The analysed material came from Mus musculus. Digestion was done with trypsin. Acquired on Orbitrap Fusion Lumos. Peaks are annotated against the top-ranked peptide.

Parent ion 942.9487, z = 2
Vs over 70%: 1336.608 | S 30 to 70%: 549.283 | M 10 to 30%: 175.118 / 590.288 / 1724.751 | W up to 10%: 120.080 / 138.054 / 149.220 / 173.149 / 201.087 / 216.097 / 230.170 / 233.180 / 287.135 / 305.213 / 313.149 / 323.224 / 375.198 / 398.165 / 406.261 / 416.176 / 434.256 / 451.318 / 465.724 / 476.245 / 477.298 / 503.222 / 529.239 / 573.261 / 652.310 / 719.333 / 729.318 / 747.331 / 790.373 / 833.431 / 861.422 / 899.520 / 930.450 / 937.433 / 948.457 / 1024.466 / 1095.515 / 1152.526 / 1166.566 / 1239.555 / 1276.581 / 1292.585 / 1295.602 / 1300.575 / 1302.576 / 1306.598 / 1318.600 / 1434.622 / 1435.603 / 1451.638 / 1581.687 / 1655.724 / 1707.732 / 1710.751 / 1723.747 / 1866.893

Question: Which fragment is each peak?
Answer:
ion	m/z
y1+	175.118
y3+	375.198
y4+	476.245
y5+	590.288
y6+	719.333
y7+	790.373
y8+	937.433
y9+	1024.466
y11+	1152.526
y12+	1239.555
y13+	1336.608
y14+	1451.638
b1+	434.256
b2+	549.283
b6+	861.422
b7+	948.457
b8+	1095.515
b9+	1166.566
b10+	1295.602
y2-NH3+	287.135
y5-NH3+	573.261
y13-H2O+	1318.600
y14-NH3+	1434.622
b7-H2O+	930.450
a1+	406.261
a6+	833.431
int. AE	201.087
int. NT	216.097
int. PSGA	313.149
int. AENT	416.176
immonium F	120.080
whole tag	305.213

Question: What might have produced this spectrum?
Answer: [TMTpro]-EDPSGASFAENTAER, probability 99%

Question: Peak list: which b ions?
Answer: b1, b2, b6, b7, b8, b9 and b10.

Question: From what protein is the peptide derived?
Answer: Histone-lysine N-methyltransferase SETD1A (Setd1a, E9PYH6), residues 390 to 404.

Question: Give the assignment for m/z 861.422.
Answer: m/z 861.422 represents b6+, namely the first 6 residues (EDPSGA), charge 1+.